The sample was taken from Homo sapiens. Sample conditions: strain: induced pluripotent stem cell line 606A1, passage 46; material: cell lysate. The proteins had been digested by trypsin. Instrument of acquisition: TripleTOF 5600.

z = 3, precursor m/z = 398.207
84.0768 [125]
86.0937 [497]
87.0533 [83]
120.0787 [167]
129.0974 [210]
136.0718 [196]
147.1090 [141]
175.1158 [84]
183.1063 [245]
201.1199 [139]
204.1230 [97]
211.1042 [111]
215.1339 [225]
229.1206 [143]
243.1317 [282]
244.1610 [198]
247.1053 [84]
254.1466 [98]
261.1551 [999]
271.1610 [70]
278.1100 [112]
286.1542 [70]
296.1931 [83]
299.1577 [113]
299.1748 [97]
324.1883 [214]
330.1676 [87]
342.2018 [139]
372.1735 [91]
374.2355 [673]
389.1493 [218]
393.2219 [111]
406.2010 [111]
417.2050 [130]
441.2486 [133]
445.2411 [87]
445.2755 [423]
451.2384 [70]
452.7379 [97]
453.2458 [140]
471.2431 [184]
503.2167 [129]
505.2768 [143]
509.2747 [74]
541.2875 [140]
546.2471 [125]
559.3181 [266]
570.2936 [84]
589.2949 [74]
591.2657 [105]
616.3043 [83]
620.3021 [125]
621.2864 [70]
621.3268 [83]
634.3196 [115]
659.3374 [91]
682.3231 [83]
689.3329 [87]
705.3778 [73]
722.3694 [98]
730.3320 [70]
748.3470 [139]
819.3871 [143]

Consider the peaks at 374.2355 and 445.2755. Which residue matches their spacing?
The gap is 71.0400, which matches alanine (A), residue mass 71.0371.

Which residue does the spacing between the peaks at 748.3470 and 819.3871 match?
The gap comes to 71.0401. The residue that fits is alanine (A), residue mass 71.0371.

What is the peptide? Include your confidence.
  EVLEYNAIGGK: 0.99

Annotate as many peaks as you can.
a2 = 201.1199, b2-H2O = 211.1042, b2 = 229.1206, int. LE = 243.1317, y3 = 261.1551, b3-H2O = 324.1883, b3 = 342.2018, y4 = 374.2355, y8-H2O^2+ = 417.2050, y5 = 445.2755, b4 = 471.2431, y6 = 559.3181, b6-H2O = 730.3320, b6 = 748.3470, b7 = 819.3871

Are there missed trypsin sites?
The peptide contains none.

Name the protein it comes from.
Farnesyl pyrophosphate synthase (FDPS, P14324), residues 113 to 123.